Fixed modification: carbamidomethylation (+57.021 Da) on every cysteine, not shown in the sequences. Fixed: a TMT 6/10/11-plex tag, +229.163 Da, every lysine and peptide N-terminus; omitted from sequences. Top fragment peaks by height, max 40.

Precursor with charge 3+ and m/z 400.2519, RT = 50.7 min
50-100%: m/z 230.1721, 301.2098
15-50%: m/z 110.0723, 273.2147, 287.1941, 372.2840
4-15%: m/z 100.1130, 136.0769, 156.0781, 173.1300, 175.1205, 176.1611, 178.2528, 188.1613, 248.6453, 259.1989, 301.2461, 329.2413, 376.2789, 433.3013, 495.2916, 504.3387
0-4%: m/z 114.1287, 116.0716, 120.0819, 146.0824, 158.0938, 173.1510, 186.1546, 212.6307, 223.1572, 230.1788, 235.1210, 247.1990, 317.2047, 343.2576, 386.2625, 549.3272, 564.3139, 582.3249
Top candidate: HGASIAGK, 90%
Modifications: only the fixed ones | Elemental formula: C47[13C]8H93N13[15N]2O14 | Theoretical neutral mass: 1197.7236 Da | Mass error: +8.6 ppm | Backbone bonds with an ion: 6 of 7 | Taxon: Desulfitobacterium hafniense | Observed mass: 1197.734 Da
Fragment matches: imm H = 110.0723; b2++ = 212.6307; cleaved tag = 230.1721; y1 = 376.2789; y2 = 433.3013; b3 = 495.2916; y3 = 504.3387; b4-H2O = 564.3139; b4 = 582.3249

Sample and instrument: The sample comes from Desulfitobacterium hafniense DCB-2. Conditions of this sample: strain: DCB-2; material: cells; extract: OFF-Gel peptide fraction; fraction: 12. Cleavage enzyme: trypsin. MS instrument: Orbitrap Fusion Lumos | fragmentation: HCD.